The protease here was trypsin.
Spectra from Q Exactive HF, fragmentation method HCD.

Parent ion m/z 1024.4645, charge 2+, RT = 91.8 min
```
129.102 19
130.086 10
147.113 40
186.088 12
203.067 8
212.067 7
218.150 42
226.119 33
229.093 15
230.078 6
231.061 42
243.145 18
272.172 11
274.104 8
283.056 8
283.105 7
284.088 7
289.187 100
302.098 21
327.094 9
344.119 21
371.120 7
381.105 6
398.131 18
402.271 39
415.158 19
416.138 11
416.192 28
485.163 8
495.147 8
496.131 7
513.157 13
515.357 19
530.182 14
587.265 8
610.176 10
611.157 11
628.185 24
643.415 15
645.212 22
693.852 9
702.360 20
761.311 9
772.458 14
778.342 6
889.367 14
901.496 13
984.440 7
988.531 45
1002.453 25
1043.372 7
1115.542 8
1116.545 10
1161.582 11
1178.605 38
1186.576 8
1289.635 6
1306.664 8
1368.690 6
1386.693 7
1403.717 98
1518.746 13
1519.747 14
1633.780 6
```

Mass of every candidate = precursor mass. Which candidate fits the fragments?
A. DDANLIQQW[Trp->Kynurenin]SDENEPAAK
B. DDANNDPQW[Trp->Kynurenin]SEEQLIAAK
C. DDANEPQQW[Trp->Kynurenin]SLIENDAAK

B, namely DDANNDPQW[Trp->Kynurenin]SEEQLIAAK. Per candidate, the matched b and y ions number 6 for A, 19 for B and 6 for C.

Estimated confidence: 90%
Annotation: 147.113 = y1; 218.150 = y2; 289.187 = y3; 402.271 = y4; 515.357 = y5; 643.415 = y6; 772.458 = y7; 901.496 = y8; 988.531 = y9; 1178.605 = y10; 1306.664 = y11; 1403.717 = y12; 702.360 = y12^2; 1518.746 = y13; 231.061 = b2; 302.098 = b3; 416.138 = b4; 530.182 = b5; 645.212 = b6; 129.102 = y1-H2O; 130.086 = y1-NH3; 1161.582 = y10-NH3; 1289.635 = y11-NH3; 1386.693 = y12-NH3; 693.852 = y12-NH3^2; 284.088 = b3-H2O; 398.131 = b4-H2O; 513.157 = b5-NH3; 628.185 = b6-NH3; 1043.372 = b9-NH3; 203.067 = a2; 274.104 = a3; 186.088 = internal-AN; 226.119 = internal-PQ; 229.093 = internal-NN; 230.078 = internal-ND; 344.119 = internal-NND; 415.158 = internal-DANN; 416.192 = internal-PQW[Trp->Kynurenin]; 761.311 = internal-PQW[Trp->Kynurenin]SEE; 1519.747 = y13 iso1